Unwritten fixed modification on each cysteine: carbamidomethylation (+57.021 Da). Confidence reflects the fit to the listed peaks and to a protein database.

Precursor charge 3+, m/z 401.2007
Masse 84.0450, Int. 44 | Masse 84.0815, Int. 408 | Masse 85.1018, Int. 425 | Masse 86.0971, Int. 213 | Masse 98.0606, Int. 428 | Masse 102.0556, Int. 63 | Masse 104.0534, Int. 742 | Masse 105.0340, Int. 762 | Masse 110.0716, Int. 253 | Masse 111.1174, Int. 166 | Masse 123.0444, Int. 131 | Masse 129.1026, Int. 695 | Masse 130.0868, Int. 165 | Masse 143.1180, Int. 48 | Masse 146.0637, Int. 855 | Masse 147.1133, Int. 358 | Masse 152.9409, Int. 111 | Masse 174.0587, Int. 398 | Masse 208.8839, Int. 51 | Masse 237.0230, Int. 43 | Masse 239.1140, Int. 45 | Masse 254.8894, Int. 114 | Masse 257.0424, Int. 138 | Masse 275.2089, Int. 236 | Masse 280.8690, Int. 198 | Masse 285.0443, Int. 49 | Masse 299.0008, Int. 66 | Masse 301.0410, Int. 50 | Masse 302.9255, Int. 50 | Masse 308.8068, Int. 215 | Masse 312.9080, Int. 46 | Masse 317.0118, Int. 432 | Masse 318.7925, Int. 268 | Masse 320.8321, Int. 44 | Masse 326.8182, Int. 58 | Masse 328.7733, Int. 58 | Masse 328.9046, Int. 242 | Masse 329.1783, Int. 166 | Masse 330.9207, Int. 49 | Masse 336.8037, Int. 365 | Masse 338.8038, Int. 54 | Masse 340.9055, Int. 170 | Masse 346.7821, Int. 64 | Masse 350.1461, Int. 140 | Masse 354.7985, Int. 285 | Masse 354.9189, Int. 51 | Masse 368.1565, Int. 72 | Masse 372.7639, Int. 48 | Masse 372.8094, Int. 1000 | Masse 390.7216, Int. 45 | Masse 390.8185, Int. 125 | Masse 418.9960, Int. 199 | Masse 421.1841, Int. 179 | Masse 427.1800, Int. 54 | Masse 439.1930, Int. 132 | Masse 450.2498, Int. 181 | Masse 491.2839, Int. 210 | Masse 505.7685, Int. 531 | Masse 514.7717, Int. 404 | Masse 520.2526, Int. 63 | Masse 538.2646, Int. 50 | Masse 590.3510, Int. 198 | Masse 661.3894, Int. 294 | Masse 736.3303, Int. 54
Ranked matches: {"[Acetyl]-METHAVSEKK": 0.99}
Elemental formula: C50H84N14O18S | Theoretical neutral mass: 1200.5809 Da | Error: -0.5 ppm | Explained intensity: 46% | Cleavages seen: 7 of 9 | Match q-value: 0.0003 | Measured neutral mass: 1200.580 Da
Identified fragments: y1 147.1133 | y2 275.2089 | y4 491.2839 | y5 590.3510 | y6 661.3894 | y8++ 450.2498 | y9++ 514.7717 | b1 174.0587 | y1-H2O 129.1026 | y1-NH3 130.0868 | y7-H2O++ 390.7216 | y9-H2O++ 505.7685 | a1 146.0637 | int. ETH-H2O 350.1461 | int. ETH 368.1565 | int. ETHA 439.1930 | E-H2O immonium 84.0450 | K-NH3 immonium 84.0815 | E immonium 102.0556 | M immonium 104.0534 | H immonium 110.0716

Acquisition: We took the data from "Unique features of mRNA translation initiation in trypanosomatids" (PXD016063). The study covers Leishmania tarentolae and Trypanosoma cruzi strain CL Brener. Proteolysis: trypsin. The instrument in this experiment was Q Exactive.